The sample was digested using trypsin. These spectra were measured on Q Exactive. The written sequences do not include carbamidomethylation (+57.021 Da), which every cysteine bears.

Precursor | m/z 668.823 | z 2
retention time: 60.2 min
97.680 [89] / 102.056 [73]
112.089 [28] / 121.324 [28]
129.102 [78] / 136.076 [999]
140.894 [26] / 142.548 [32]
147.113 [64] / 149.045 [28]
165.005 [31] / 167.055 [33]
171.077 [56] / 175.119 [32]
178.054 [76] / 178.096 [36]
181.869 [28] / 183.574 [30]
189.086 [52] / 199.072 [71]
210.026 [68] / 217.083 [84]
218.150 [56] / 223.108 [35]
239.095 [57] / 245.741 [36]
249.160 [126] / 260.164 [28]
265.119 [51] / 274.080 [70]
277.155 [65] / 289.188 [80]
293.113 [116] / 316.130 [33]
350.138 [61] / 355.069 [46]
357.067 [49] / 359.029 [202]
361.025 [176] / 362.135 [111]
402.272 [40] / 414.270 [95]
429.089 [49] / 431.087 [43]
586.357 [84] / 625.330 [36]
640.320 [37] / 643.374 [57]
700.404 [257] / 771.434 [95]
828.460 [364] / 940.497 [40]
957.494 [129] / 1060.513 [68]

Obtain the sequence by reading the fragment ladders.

Precursor m/z 668.823, charge 2+, neutral mass 1335.631 Da.

y ions read from the C-terminal end; the starting point is water plus a proton (19.018):
y1 147.113: +128.095 = K
y2 218.150: +71.037 = A
y3 289.188: +71.038 = A
y4 402.272: +113.084 = L/I
y6 586.357: +184.085 = tentatively P + S, order unknown
y7 643.374: +57.017 = G
y8 700.404: +57.030 = G
y9 771.434: +71.030 = A
y10 828.460: +57.026 = G
y11 957.494: +129.034 = E
Last y -> MH+ (whole peptide): 379.14 = a gap (residues unknown)

The steps fix (379.14 Da)EGAGG(184.085 Da)LAAK, where a mass stands for residues that they leave open. Mass does not tell L from I, so L stands for either.

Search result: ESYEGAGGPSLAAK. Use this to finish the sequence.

379.14 = ESY (calculated 379.138)
184.085 = PS (calculated 184.085)
Total: 1335.631 Da calculated, 1335.631 Da from the precursor.

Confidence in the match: 99%
Labelled peaks: {"102.056": "a1", "129.102": "y1-H2O", "136.076": "Imm-Y", "147.113": "y1", "189.086": "a2", "199.072": "b2-H2O", "217.083": "b2", "218.150": "y2", "265.119": "int YE-CO", "289.188": "y3", "293.113": "int YE", "350.138": "int YEG", "362.135": "b3-H2O", "402.272": "y4", "586.357": "y6", "643.374": "y7", "700.404": "y8", "771.434": "y9", "828.460": "y10", "957.494": "y11"}